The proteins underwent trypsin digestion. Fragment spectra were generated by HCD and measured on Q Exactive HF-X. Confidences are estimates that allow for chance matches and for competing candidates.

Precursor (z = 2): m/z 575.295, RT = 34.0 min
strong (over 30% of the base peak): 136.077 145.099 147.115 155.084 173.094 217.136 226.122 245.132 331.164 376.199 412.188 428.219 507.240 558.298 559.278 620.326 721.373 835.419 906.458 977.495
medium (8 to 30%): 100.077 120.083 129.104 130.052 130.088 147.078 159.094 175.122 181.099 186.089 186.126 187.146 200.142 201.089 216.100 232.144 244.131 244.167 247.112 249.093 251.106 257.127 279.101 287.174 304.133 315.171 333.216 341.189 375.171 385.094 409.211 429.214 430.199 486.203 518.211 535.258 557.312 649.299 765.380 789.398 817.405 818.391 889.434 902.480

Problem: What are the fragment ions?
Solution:
- y1 +R, 175.12
- y2 +G, 232.14
- y4 +GS, 376.20
- y5 +M, 507.24
- y6 +L, 620.33
- y7 +T, 721.37
- y8 +N, 835.42
- y9 +A, 906.46
- y10 +A, 977.50
- b2 +AT, 173.09
- b3 +A, 244.13
- b4 +A, 315.17
- b5 +N, 429.21
- y8-H2O, 817.41
- y8-NH3, 818.39
- y8-H2O^2+, 409.21
- y9-NH3, 889.43
- b2-H2O, 155.08
- b3-H2O, 226.12
- b5-NH3, 412.19
- a2, 145.10
- a4, 287.17
- internal AN, 186.09
- internal NT, 216.10
- internal AAN, 257.13

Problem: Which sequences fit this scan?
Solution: ATAANTLMGSGR - 99%

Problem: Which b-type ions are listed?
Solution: b2, b3, b4 and b5.

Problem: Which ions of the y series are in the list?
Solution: y1, y2, y4, y5, y6, y7, y8, y9 and y10.